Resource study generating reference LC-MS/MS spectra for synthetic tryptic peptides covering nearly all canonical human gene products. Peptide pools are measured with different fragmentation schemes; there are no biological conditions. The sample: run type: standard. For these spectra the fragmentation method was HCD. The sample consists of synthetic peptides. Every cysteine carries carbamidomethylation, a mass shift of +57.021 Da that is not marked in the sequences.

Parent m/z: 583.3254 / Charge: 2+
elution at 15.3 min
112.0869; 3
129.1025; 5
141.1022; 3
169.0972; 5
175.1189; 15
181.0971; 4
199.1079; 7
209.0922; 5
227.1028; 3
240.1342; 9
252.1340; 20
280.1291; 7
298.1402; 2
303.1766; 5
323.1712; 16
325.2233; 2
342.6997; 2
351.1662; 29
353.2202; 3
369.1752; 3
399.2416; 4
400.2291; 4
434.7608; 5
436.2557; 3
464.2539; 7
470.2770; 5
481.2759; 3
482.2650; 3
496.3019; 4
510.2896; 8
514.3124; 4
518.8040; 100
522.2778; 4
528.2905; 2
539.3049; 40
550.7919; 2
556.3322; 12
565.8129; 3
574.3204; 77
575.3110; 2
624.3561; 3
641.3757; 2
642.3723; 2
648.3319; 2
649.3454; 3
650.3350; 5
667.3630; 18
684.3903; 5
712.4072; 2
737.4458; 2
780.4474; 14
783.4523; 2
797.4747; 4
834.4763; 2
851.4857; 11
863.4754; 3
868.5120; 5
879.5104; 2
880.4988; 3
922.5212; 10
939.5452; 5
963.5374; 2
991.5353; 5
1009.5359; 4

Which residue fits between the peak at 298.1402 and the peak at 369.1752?
Taking the difference yields 71.0350, in agreement with alanine (A), residue mass 71.0371.

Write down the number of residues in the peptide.
Peptide length = 10 residues.

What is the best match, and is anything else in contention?
* EPAALQPRQR: firm, 99%

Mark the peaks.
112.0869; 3 immonium R-NH3
129.1025; 5 ?
141.1022; 3 internal-PA-CO
169.0972; 5 internal-PA
175.1189; 15 y(1)
181.0971; 4 ?
199.1079; 7 a(2)
209.0922; 5 b(2)-H2O
227.1028; 3 b(2)
240.1342; 9 internal-PAA
252.1340; 20 ?
280.1291; 7 b(3)-H2O
298.1402; 2 b(3)
303.1766; 5 y(2)
323.1712; 16 ?
325.2233; 2 ?
342.6997; 2 y(5)²⁺
351.1662; 29 b(4)-H2O
353.2202; 3 internal-PAAL
369.1752; 3 b(4)
399.2416; 4 y(6)²⁺
400.2291; 4 ?
434.7608; 5 y(7)²⁺
436.2557; 3 ?
464.2539; 7 b(5)-H2O
470.2770; 5 y(8)²⁺
481.2759; 3 internal-PAALQ
482.2650; 3 b(5)
496.3019; 4 ?
510.2896; 8 y(9)-NH3²⁺
514.3124; 4 ?
518.8040; 100 y(9)²⁺
522.2778; 4 ?
528.2905; 2 ?
539.3049; 40 y(4)-NH3
550.7919; 2 ?
556.3322; 12 y(4)
565.8129; 3 ?
574.3204; 77 precursor-H2O²⁺
575.3110; 2 ?
624.3561; 3 ?
641.3757; 2 ?
642.3723; 2 ?
648.3319; 2 ?
649.3454; 3 ?
650.3350; 5 ?
667.3630; 18 y(5)-NH3
684.3903; 5 y(5)
712.4072; 2 ?
737.4458; 2 ?
780.4474; 14 y(6)-NH3
783.4523; 2 ?
797.4747; 4 y(6)
834.4763; 2 ?
851.4857; 11 y(7)-NH3
863.4754; 3 b(8)
868.5120; 5 y(7)
879.5104; 2 ?
880.4988; 3 ?
922.5212; 10 y(8)-NH3
939.5452; 5 y(8)
963.5374; 2 a(9)
991.5353; 5 b(9)
1009.5359; 4 ?

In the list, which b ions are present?
b2, b3, b4, b5, b8 and b9.

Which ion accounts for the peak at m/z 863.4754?
It is b(8) at m/z 863.4754: the first 8 residues (EPAALQPR), charge 1+.

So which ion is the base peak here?
m/z 518.8040 = y(9)²⁺; the last 9 residues (PAALQPRQR), charge 2+.

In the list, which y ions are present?
y1, y2, y4, y5, y6, y7, y8 and y9.